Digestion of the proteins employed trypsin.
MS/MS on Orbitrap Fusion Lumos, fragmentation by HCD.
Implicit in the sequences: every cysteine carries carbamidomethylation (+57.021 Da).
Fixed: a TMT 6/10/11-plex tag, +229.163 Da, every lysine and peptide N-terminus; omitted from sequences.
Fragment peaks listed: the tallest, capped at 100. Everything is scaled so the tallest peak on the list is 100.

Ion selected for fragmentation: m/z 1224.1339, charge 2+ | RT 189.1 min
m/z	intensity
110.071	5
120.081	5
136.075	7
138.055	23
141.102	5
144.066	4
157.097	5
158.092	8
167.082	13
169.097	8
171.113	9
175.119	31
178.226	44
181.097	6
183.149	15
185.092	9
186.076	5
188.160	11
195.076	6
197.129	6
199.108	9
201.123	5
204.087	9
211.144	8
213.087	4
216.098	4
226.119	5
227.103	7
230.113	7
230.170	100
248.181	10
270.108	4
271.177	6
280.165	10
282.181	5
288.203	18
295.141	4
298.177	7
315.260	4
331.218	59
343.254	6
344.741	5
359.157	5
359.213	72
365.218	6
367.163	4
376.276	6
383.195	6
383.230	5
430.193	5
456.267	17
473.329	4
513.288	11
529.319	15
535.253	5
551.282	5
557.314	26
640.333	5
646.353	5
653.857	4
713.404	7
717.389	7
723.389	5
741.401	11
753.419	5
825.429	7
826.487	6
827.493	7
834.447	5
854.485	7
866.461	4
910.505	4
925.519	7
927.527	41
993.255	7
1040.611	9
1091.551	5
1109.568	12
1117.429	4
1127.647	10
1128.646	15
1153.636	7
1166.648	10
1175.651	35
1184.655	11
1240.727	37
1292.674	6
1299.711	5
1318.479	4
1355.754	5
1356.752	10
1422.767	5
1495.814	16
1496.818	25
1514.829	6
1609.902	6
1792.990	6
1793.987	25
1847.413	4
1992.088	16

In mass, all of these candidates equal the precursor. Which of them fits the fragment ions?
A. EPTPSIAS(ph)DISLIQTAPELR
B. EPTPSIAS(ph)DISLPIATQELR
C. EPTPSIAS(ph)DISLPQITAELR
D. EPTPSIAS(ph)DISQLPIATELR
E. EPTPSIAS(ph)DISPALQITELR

Option B.

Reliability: 0.99
Peak labels:
- y1-NH3, 158.09
- y1, 175.12
- intact tag, 230.17
- y2-NH3, 271.18
- PSI-H2O internal, 280.17
- PIA internal, 282.18
- y2, 288.20
- PSI internal, 298.18
- a1, 331.22
- TQE internal, 359.16
- b1, 359.21
- PTPS internal, 383.20
- PIAT internal, 383.23
- ATQE internal, 430.19
- b2, 456.27
- a3, 529.32
- b3, 557.31
- PIATQE internal, 640.33
- y5, 646.35
- a5, 713.40
- y6, 717.39
- b5-H2O, 723.39
- b5, 741.40
- a6, 826.49
- b6, 854.49
- y8-NH3, 910.51
- b7, 925.52
- y8, 927.53
- y9, 1040.61
- b9-H3PO4, 1109.57
- y10, 1127.65
- y11, 1240.73
- y12, 1355.75
- b12-H3PO4, 1422.77
- y14-H3PO4, 1495.81
- y14-H3PO4 M+1, 1496.82
- y17-H3PO4, 1792.99